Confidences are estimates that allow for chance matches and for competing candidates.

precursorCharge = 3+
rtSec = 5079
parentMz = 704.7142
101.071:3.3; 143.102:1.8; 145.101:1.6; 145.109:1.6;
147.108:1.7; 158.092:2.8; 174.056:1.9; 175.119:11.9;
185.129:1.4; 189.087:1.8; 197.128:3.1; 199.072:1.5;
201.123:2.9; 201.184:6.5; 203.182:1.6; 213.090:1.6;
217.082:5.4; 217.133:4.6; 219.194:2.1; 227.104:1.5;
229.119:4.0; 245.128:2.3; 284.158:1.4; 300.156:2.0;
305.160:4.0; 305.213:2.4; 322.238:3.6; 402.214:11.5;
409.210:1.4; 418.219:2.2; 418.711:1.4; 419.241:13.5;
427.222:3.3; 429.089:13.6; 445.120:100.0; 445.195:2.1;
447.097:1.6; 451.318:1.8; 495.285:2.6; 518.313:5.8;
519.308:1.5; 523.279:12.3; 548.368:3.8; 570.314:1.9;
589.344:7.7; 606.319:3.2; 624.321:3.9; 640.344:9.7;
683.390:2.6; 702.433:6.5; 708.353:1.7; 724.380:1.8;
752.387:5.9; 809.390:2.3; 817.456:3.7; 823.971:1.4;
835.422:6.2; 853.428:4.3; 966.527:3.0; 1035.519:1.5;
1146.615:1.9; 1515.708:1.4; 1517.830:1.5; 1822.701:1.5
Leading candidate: [+304.2054]-W[+31.9898]TQTLSELDLAVPFR
Estimated confidence: 0.90
Modified residues: an iTRAQ 8-plex tag on the N-terminus and dioxidation on W1
Monoisotopic mass: 2111.1206 Da
Precursor error: +0.1 ppm
Intensity explained: 38%
Bonds covered: 11 of 14
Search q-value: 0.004
Protein: Nuclear migration protein nudC (Nudc, Q63525)
Protein positions: 175-189
Fragment annotation:
175.119,y1 +R
419.241,y3 +PF
518.313,y4 +V
589.344,y5 +A
702.433,y6 +L
817.456,y7 +D
1146.615,y10 +SEL
523.279,b1 +[+304.2054]-W[+31.9898]
624.321,b2 +T
752.387,b3 +Q
853.428,b4 +T
966.527,b5 +L
158.092,y1-NH3
305.160,y2-NH3
402.214,y3-NH3
606.319,b2-H2O
835.422,b4-H2O
1035.519,b6-H2O
495.285,a1
724.380,a3
300.156,internal-DLA
445.195,internal-SELD
101.071,imm Q
305.213,cleaved tag
519.308,y4 isotope

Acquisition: The material is from Rattus rattus. Conditions of this sample: material: INS-1E insulinoma cells; strain: INS-1E. Protease: trypsin. Instrument: LTQ Orbitrap Velos; fragmentation: HCD.